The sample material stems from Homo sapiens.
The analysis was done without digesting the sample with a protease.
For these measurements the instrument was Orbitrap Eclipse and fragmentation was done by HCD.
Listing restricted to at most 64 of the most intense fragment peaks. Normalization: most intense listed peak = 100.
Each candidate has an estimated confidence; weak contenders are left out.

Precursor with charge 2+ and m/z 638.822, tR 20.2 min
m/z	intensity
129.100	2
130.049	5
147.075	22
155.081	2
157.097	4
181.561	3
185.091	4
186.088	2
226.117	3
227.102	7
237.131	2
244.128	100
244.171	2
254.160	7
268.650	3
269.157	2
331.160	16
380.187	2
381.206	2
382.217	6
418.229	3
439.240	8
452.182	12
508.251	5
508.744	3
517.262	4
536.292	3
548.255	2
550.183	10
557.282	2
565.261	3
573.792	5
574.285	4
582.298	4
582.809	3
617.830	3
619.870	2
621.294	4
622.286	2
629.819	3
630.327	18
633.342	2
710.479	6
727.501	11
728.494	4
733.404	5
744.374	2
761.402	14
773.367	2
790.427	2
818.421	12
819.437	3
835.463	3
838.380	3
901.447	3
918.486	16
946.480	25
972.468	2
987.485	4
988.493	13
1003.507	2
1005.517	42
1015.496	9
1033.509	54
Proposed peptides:
1) RPQGPPQGQSPQ, probability 99%
Molecular formula: C53H85N19O18 | Monoisotopic mass: 1275.6320 Da | Backbone bonds with an ion: 10 of 11 | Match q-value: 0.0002 | From protein: Salivary acidic proline-rich phosphoprotein 1/2 (PRH1, P02810) | Position in protein: 155-166 | Protein's organism: Homo sapiens | Precursor neutral mass: 1275.629 Da | Residues whose order the peaks leave open: R1-P2
Ion assignments: y1-17 130.05; y1 147.08; int GP 155.08; int SP-28 157.10; int SP 185.09; int QG 186.09; y2-18 226.12; y2-17 227.10; b2-17 237.13; y2 244.13; b2 254.16; y3 331.16; b7(2+) 381.21; b3 382.22; b4 439.24; b10-18(2+) 508.25; b10-17(2+) 508.74; b10(2+) 517.26; b5 536.29; prec-18(2+) 629.82; b6 633.34; a7 733.40; b7-17 744.37; b7 761.40; a8 790.43; b8 818.42; a9 918.49; b9 946.48; a10 1005.52; b10-18 1015.50; b10 1033.51